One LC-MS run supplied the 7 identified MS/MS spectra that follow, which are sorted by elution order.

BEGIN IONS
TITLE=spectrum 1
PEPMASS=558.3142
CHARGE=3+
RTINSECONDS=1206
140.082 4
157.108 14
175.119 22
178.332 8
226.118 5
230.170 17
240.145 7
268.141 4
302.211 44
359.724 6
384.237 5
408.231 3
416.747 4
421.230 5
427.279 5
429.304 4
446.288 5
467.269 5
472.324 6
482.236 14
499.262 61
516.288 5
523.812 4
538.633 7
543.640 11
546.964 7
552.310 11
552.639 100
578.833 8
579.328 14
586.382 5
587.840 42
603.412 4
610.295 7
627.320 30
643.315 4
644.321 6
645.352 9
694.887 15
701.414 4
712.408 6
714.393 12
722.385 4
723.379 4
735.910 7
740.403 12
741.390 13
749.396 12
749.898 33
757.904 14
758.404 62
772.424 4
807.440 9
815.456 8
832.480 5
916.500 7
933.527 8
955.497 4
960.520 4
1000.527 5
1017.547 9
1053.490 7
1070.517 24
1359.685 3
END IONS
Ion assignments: [(157.108, "y1-H2O"), (175.119, "y1"), (230.170, "whole tag"), (268.141, "b2-NH3"), (302.211, "y3++"), (359.724, "y4++"), (384.237, "b3"), (408.231, "y5-NH3++"), (416.747, "y5++"), (421.230, "b7++"), (429.304, "int K(tmt)A"), (467.269, "y6++"), (482.236, "b4-NH3"), (499.262, "b4"), (523.812, "y7++"), (552.310, "parent-H2O+++"), (552.639, "parent-NH3+++"), (578.833, "y8-H2O++"), (579.328, "y8-NH3++"), (586.382, "y3-NH3"), (587.840, "y8++"), (603.412, "y3"), (610.295, "b5-NH3"), (627.320, "b5"), (645.352, "y9++"), (694.887, "y10++"), (701.414, "y4-NH3"), (712.408, "a6"), (714.393, "b10++"), (723.379, "b6-NH3"), (740.403, "b6"), (815.456, "y5-NH3"), (832.480, "y5"), (916.500, "y6-NH3"), (933.527, "y6"), (955.497, "b8"), (1053.490, "b9-NH3"), (1070.517, "b9")]
Assignment: RQVDQLTNDK(tmt)AR
Confidence: 99%
Not ruled out: none close

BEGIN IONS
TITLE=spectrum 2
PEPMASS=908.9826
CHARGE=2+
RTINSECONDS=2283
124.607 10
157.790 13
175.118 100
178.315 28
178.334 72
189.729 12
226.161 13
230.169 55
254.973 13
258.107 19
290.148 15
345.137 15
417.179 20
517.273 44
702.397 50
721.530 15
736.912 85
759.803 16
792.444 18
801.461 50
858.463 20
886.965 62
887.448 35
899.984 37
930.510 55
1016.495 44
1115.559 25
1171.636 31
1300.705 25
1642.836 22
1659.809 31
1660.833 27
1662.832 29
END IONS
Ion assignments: [(175.118, "y1"), (230.169, "whole tag"), (258.107, "int QE"), (290.148, "y2"), (345.137, "b3"), (517.273, "y4"), (702.397, "b4"), (736.912, "y10++"), (792.444, "y11-H2O++"), (801.461, "b5"), (858.463, "y12++"), (887.448, "y7"), (899.984, "parent-H2O++"), (930.510, "b6"), (1016.495, "y8"), (1115.559, "y9"), (1171.636, "b8"), (1300.705, "b9"), (1642.836, "b12")]
Assignment: TNEK(tmt)VELQELNDR
Confidence: 99%
Not ruled out: none close

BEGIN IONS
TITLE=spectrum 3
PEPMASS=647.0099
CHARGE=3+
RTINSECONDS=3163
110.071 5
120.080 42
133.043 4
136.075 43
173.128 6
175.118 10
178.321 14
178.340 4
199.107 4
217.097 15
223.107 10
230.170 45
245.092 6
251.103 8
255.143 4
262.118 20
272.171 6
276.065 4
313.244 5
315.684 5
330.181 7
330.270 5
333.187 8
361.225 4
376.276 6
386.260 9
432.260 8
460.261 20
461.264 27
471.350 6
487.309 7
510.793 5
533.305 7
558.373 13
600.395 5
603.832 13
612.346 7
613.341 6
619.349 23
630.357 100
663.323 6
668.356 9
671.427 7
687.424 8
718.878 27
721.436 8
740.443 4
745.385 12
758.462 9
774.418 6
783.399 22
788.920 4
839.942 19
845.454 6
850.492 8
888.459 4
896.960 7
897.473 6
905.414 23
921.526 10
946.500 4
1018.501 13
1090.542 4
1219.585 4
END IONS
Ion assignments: [(133.043, "immonium C(cam)"), (136.075, "immonium Y"), (175.118, "y1"), (199.107, "int PT"), (223.107, "a2"), (230.170, "whole tag"), (251.103, "b2"), (276.065, "int C(cam)D"), (315.684, "y6++"), (333.187, "y3"), (361.225, "b4++"), (432.260, "y4"), (461.264, "b6++"), (471.350, "int LK(tmt)"), (487.309, "int K(tmt)E"), (533.305, "y5"), (600.395, "int LK(tmt)E"), (612.346, "y6-H2O"), (613.341, "y6-NH3"), (630.357, "y6"), (671.427, "int LK(tmt)EA"), (687.424, "int SLK(tmt)E"), (721.436, "b4"), (745.385, "y7"), (850.492, "b5"), (905.414, "y8"), (921.526, "b6"), (1018.501, "y9")]
Assignment: YSLK(tmt)EALC(cam)DPTVASR
Confidence: 99%
Not ruled out: none close

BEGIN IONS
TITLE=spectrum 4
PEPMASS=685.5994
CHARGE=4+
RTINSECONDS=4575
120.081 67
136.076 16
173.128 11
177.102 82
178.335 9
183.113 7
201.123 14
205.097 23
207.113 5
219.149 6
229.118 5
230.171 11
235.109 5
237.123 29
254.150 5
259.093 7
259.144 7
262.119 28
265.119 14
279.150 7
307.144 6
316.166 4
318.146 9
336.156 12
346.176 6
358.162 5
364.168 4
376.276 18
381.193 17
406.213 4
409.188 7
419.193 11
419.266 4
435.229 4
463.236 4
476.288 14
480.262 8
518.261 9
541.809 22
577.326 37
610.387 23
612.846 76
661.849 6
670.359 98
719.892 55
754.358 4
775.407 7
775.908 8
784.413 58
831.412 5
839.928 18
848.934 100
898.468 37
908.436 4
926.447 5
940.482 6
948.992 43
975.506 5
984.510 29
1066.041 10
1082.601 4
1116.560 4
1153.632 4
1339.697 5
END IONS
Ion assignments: [(120.081, "immonium F"), (136.076, "immonium Y"), (173.128, "int VT-CO"), (177.102, "a2"), (183.113, "int VT-H2O"), (201.123, "int VT"), (205.097, "b2"), (207.113, "int YA-CO"), (229.118, "int VE"), (230.171, "whole tag"), (235.109, "int YA"), (237.123, "int TY-CO"), (259.093, "int EE"), (262.119, "b3"), (265.119, "int TY"), (318.146, "int TYA-H2O"), (336.156, "int TYA"), (358.162, "int VEE"), (376.276, "y1"), (381.193, "a4"), (409.188, "b4"), (419.266, "y5++"), (476.288, "y6++"), (480.262, "y11+++"), (541.809, "y7++"), (577.326, "y8++"), (610.387, "y3"), (612.846, "y9++"), (661.849, "y10-NH3++"), (670.359, "y10++"), (719.892, "y11++"), (754.358, "b7-H2O"), (775.407, "y12-H2O++"), (775.908, "y12-NH3++"), (784.413, "y12++"), (839.928, "y13-H2O++"), (848.934, "y13++"), (898.468, "y14++"), (926.447, "b9-H2O"), (940.482, "y15-NH3++"), (948.992, "y15++"), (975.506, "y16-H2O++"), (984.510, "y16++"), (1066.041, "y17++"), (1082.601, "y7"), (1116.560, "y18++"), (1339.697, "y10")]
Assignment: GFGFVTYATVEEVDAAMNARPHK(tmt)
Confidence: 99%
Not ruled out: none close

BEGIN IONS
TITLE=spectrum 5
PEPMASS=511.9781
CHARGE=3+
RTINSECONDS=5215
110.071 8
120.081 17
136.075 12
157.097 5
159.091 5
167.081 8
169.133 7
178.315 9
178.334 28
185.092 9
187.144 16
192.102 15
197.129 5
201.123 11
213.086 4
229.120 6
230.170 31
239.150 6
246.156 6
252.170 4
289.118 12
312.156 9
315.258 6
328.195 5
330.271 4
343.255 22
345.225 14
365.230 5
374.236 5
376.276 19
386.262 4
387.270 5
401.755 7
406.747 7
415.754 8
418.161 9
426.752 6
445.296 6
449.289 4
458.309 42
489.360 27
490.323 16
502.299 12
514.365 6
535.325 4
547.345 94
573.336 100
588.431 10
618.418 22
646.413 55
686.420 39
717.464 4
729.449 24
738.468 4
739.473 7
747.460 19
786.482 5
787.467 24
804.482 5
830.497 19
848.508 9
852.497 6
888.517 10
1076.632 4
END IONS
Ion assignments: [(120.081, "immonium F"), (157.097, "int GV"), (201.123, "int VT"), (229.120, "int LD"), (230.170, "whole tag"), (246.156, "y2"), (315.258, "a1"), (328.195, "y3-NH3"), (343.255, "b1"), (345.225, "y3"), (458.309, "y4"), (490.323, "b2"), (547.345, "b3"), (573.336, "y5"), (618.418, "a4"), (646.413, "b4"), (686.420, "y6"), (729.449, "b5-H2O"), (747.460, "b5"), (787.467, "y7"), (830.497, "b6-H2O"), (848.508, "b6"), (888.517, "y8")]
Assignment: (tmt)-IFGVTTLDIVRA
Confidence: 99%
Not ruled out: none close

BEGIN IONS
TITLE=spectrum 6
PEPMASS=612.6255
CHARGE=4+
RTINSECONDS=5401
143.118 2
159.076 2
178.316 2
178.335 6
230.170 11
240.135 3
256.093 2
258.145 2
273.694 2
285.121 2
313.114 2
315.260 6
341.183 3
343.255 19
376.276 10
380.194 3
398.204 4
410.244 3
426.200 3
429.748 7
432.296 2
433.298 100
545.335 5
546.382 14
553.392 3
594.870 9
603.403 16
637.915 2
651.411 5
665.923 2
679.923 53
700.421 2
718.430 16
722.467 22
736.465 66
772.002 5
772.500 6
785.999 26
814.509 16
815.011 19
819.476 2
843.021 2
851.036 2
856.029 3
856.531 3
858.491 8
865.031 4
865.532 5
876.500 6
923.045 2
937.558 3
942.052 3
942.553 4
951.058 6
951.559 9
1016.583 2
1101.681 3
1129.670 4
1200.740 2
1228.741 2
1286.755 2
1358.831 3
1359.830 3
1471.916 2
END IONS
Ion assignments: [(159.076, "int GT"), (230.170, "whole tag"), (240.135, "int VGT-H2O"), (258.145, "int VGT"), (273.694, "y3++"), (315.260, "a1"), (343.255, "b1"), (376.276, "y1"), (410.244, "y6++"), (429.748, "y7-H2O++"), (433.298, "y2"), (545.335, "b8++"), (546.382, "y3"), (553.392, "b3"), (594.870, "b9++"), (603.403, "y4"), (651.411, "b10++"), (679.923, "b11++"), (718.430, "y5"), (736.465, "b12++"), (785.999, "b13++"), (814.509, "b14++"), (815.011, "b14++ M+1"), (819.476, "y6"), (856.029, "b15-H2O++"), (856.531, "b15-H2O++ M+1"), (858.491, "y7-H2O"), (865.031, "b15++"), (865.532, "b15++ M+1"), (876.500, "y7"), (942.052, "b17-H2O++"), (942.553, "b17-NH3++"), (951.058, "b17++"), (951.559, "b17++ M+1"), (1358.831, "b11"), (1359.830, "b11 M+1"), (1471.916, "b12")]
Assignment: (tmt)-LPIPRPGEVLGLVGTN(deam)GIGK(tmt) selected as M+1
Confidence: 90%
Not ruled out: none close

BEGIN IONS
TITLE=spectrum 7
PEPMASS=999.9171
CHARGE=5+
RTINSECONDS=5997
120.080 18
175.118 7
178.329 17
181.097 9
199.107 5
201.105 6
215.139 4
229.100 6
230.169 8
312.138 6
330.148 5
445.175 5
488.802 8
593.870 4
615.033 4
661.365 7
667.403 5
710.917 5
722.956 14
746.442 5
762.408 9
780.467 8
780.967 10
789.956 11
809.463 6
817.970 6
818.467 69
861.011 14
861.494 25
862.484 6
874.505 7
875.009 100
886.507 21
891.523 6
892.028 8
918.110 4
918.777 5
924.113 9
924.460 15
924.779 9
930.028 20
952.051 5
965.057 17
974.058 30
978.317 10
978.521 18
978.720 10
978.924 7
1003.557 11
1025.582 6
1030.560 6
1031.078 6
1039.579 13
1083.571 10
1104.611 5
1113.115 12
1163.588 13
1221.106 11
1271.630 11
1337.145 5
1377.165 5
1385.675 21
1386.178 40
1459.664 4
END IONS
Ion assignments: [(120.080, "immonium F"), (175.118, "y1"), (181.097, "int PT-H2O"), (199.107, "int PT"), (201.105, "int PM-CO"), (229.100, "int PM"), (230.169, "whole tag"), (312.138, "int PTM-H2O"), (330.148, "int PTM"), (445.175, "int PMTD"), (488.802, "b4++"), (593.870, "b6++"), (661.365, "y6"), (667.403, "b7++"), (710.917, "b8++"), (722.956, "y11++"), (746.442, "b9++"), (762.408, "y7"), (780.467, "y12++"), (780.967, "y12++ M+1"), (789.956, "b10++"), (809.463, "b11-H2O++"), (818.467, "b11++"), (875.009, "b12++"), (886.507, "y14++"), (924.113, "y22+++"), (930.028, "y15++"), (965.057, "b14-H2O++"), (974.058, "b14++"), (1003.557, "y16++"), (1030.560, "b15-H2O++"), (1031.078, "b15-NH3++"), (1039.579, "b15++"), (1083.571, "y17++"), (1104.611, "b16-NH3++"), (1113.115, "b16++"), (1163.588, "y18++"), (1221.106, "y19++"), (1271.630, "y20++"), (1337.145, "y21++"), (1377.165, "y22-NH3++"), (1385.675, "y22++"), (1386.178, "y22++ M+1")]
Assignment: (tmt)-QFNK(tmt)PLFSASGLPTMFPMTDC(cam)C(cam)FSPDDK(tmt)LIVTGTSIQR selected as M+1
Confidence: 99%
Not ruled out: none close

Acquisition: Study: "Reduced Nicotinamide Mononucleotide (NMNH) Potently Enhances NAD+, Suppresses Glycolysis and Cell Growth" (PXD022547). The biological material was derived from Homo sapiens. Conditions of this sample: material: cultured cells. The digesting enzyme was trypsin. MS instrument: Orbitrap Fusion Lumos | fragmentation: HCD.